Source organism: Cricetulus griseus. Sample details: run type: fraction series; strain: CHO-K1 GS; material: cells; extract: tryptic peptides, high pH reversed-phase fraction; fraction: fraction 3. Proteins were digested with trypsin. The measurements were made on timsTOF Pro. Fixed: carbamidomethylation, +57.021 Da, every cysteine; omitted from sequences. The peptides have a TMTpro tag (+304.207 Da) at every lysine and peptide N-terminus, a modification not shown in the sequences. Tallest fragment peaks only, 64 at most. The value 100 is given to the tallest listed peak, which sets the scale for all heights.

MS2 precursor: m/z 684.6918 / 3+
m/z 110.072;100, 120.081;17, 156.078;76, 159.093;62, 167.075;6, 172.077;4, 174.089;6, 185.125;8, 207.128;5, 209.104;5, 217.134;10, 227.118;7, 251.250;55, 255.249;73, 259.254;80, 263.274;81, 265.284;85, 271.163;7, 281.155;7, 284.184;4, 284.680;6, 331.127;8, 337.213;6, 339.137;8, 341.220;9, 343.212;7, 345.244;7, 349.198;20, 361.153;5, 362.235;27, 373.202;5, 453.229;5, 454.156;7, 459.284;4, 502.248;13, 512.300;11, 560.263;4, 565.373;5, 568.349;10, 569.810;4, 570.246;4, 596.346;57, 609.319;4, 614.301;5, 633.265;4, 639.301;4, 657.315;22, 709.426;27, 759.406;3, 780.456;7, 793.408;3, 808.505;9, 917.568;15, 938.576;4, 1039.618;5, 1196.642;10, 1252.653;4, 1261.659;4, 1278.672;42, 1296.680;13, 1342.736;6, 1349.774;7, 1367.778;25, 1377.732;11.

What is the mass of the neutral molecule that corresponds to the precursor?
M = (m/z − 1.00728) × 3 = 2051.054 Da.

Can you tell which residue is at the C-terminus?
Histidine (H)

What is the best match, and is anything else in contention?
GPHLVQSDGTVPFWAH
Certainty: high, 99%

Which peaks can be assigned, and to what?
156.078 y1, 227.118 y2, 560.263 y4, 657.315 y5, 362.235 b1, 459.284 b2, 596.346 b3, 709.426 b4, 808.505 b5, 512.300 b7^2+, 569.810 b8^2+, 1296.680 b10, 209.104 y2-H2O, 1278.672 b10-H2O, 1377.732 b11-H2O, 568.349 a3, 331.127 internal-QSD, 341.220 internal-LVQ, 502.248 internal-PFWA, 110.072 imm(H), 120.081 imm(F), 159.093 imm(W)

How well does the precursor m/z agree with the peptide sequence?
The calculated value is m/z 684.6923, and the resulting error is -0.7 ppm.

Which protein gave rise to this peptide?
Lectin, mannose-binding, 1 (Lman1, A0A8C2LZ98), residues 62 to 77.

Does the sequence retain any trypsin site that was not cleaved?
The peptide contains none.